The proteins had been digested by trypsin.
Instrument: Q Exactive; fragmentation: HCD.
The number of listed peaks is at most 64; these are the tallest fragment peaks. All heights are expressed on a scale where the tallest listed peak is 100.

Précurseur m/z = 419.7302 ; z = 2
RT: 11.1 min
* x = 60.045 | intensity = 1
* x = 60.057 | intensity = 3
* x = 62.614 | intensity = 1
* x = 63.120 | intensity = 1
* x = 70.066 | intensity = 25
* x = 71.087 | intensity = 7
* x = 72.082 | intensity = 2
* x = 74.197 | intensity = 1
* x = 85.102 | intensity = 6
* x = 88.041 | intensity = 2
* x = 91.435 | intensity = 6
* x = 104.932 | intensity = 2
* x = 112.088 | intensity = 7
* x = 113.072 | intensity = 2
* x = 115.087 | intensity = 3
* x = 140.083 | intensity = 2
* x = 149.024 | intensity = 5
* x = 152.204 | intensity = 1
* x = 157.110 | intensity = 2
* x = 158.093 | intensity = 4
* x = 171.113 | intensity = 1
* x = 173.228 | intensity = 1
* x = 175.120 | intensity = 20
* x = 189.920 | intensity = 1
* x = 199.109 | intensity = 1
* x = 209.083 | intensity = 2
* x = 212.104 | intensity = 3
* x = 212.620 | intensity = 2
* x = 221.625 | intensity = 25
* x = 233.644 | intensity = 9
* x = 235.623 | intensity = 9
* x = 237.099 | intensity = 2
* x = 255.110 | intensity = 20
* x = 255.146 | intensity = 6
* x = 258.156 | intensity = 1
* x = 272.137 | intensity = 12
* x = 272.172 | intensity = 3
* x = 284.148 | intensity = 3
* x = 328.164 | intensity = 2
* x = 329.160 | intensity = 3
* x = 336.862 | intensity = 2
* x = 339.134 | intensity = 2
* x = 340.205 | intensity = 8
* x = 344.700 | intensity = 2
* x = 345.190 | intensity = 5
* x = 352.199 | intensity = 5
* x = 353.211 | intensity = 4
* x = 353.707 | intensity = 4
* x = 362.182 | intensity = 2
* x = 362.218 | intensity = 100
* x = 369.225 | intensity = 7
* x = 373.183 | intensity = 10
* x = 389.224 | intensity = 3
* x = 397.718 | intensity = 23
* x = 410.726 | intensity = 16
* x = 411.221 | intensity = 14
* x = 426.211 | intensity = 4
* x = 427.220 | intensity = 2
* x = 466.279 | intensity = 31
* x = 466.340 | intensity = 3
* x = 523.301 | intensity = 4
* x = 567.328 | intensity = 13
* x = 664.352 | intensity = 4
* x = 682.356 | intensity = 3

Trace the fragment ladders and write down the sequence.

The precursor ion at m/z 419.7302 carries charge 2+, so its neutral mass is 837.446 Da.

The y series is read from the C-terminus and starts from water plus a proton (19.018):
y1 175.120: +156.102 = R
y2 272.172: +97.052 = P
y3 369.225: +97.053 = P
y4 466.279: +97.054 = P
y5 567.328: +101.049 = T
What remains between the final y ion and the whole peptide (MH+)? 271.13 = maybe D + R; order not shown

Here is the b series, read from the N-terminus and starting from a proton (1.007):
b2 272.137: +271.130 = maybe D + R; order not shown
b3 373.183: +101.046 = T

The steps fix (271.130 Da)TPPPR, where a mass stands for residues that they leave open.

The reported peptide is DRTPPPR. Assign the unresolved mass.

271.130: DR, 271.128 by calculation
The whole peptide comes to 837.446 Da, against 837.446 measured.

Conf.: almost certain, 99%
Fragment matches:
ion	m/z
imm P	70.07
a1+	88.04
imm R-NH3	112.09
y1-H2O+	157.11
y1-NH3+	158.09
int. TP-CO	171.11
y1+	175.12
int. TP	199.11
y4++	233.64
b4++	235.62
b2-NH3+	255.11
y2-NH3+	255.15
int. RT	258.16
b2+	272.14
y2+	272.17
b5++	284.15
a3+	345.19
y3-NH3+	352.20
y6-H2O++	353.21
y6-NH3++	353.71
y6++	362.22
y3+	369.23
b3+	373.18
parent-H2O++	410.73
parent-NH3++	411.22
y4+	466.28
y5+	567.33